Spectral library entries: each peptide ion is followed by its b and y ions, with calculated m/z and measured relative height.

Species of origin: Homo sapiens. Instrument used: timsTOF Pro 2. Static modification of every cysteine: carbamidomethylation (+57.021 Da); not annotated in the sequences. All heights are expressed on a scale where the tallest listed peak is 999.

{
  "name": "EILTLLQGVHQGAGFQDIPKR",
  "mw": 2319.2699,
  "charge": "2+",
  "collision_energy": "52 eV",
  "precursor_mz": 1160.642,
  "peakList": [[400.267, 999, "y3"], [457.266, 879, "b4"], [513.351, 533, "y4"], [960.526, 426, "y8"], [1088.585, 320, "y10"], [1104.641, 280, "b10"], [1216.643, 320, "y11"], [1353.702, 386, "y12"], [1509.792, 306, "y14"]]
}

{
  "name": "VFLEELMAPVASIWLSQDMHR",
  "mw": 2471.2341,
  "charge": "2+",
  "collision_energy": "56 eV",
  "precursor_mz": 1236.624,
  "peakList": [[312.178, 328, "y2"], [360.228, 285, "b3"], [443.218, 357, "y3"], [489.271, 657, "b4"], [558.245, 714, "y4"], [618.313, 599, "b5"], [686.304, 999, "y5"], [731.397, 300, "b6"], [773.336, 757, "y6"], [862.438, 157, "b7"], [933.475, 557, "b8"], [1072.499, 628, "y8"], [1272.615, 814, "y10"], [1539.774, 485, "y13"], [1610.811, 143, "y14"]]
}

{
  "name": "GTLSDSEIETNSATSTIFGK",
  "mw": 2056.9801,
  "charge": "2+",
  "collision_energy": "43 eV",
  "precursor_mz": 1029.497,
  "peakList": [[359.193, 999, "b4"], [474.219, 146, "b5"], [690.294, 415, "b7"], [753.414, 112, "y7"], [803.378, 393, "b8"], [911.483, 135, "y9"], [1025.526, 236, "y10"], [1126.574, 494, "y11"], [1255.616, 247, "y12"], [1406.628, 225, "b14"]]
}

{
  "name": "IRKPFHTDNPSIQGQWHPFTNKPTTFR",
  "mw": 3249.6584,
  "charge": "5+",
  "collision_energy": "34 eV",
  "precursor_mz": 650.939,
  "peakList": [[270.192, 136, "b2"], [311.171, 431, "y5 2+"], [390.237, 378, "b6 2+"], [398.287, 71, "b3"], [423.235, 118, "y3"], [482.764, 431, "y8 2+"], [498.275, 207, "b8 2+"], [524.283, 372, "y4"], [555.296, 999, "b9 2+"], [556.298, 337, "y9 2+"], [603.823, 325, "b10 2+"], [604.825, 337, "y10 2+"], [621.336, 609, "y5"], [642.409, 290, "b5"], [647.339, 514, "b11 2+"], [673.354, 136, "y11 2+"], [703.881, 171, "b12 2+"], [749.430, 59, "y6"], [767.910, 124, "b13 2+"], [779.468, 301, "b6"], [796.421, 248, "b14 2+"], [858.934, 89, "y14 2+"], [964.521, 59, "y8"], [979.505, 207, "y16 2+"], [1023.021, 296, "y17 2+"], [1071.548, 65, "y18 2+"], [1109.585, 118, "b9"], [1111.589, 230, "y9"], [1206.638, 71, "b10"], [1208.642, 372, "y10"]]
}

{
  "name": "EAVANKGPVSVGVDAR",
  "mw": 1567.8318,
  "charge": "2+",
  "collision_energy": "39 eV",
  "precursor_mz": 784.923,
  "peakList": [[246.156, 833, "y2"], [300.155, 466, "b3"], [361.183, 289, "y3"], [485.235, 555, "b5"], [517.273, 411, "y5"], [613.330, 111, "b6"], [616.341, 266, "y6"], [670.352, 433, "b7"], [703.373, 344, "y7"], [767.405, 999, "b8"], [866.473, 377, "b9"], [899.495, 255, "y9"], [956.516, 389, "y10"], [1084.611, 266, "y11"], [1198.654, 566, "y12"], [1269.691, 266, "y13"], [1323.690, 233, "b14"]]
}

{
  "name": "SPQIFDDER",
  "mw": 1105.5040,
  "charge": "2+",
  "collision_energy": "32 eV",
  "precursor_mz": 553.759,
  "peakList": [[304.162, 999, "y2"], [313.151, 149, "b3"], [419.188, 635, "y3"], [426.235, 112, "b4"], [534.215, 476, "y4"], [681.284, 845, "y5"], [794.368, 275, "y6"], [803.357, 56, "b7"], [922.427, 51, "y7"]]
}

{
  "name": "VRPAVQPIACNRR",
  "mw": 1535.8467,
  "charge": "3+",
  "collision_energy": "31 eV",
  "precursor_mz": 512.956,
  "peakList": [[256.177, 744, "b2"], [338.669, 433, "y5 2+"], [374.727, 311, "b7 2+"], [395.211, 999, "y6 2+"], [424.267, 500, "b4"], [507.767, 566, "y8 2+"], [523.335, 266, "b5"], [557.301, 566, "y9 2+"], [592.819, 200, "y10 2+"], [641.346, 699, "y11 2+"], [651.394, 522, "b6"], [676.331, 322, "y5"], [789.415, 355, "y6"], [861.531, 122, "b8"], [886.468, 544, "y7"], [1113.595, 155, "y9"]]
}

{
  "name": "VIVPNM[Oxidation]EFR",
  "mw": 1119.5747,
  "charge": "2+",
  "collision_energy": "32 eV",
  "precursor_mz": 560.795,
  "peakList": [[322.187, 999, "y2"], [451.230, 169, "y3"], [598.265, 169, "y4"], [712.308, 645, "y5"], [809.361, 722, "y6"], [908.429, 492, "y7"], [1021.514, 922, "y8"]]
}

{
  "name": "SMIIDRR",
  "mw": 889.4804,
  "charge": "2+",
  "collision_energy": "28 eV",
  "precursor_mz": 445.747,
  "peakList": [[175.119, 53, "y1"], [219.080, 282, "b2"], [331.220, 500, "y2"], [332.164, 270, "b3"], [445.248, 84, "b4"], [446.247, 999, "y3"], [559.331, 243, "y4"], [560.275, 61, "b5"], [672.415, 289, "y5"], [716.376, 70, "b6"], [803.456, 64, "y6"]]
}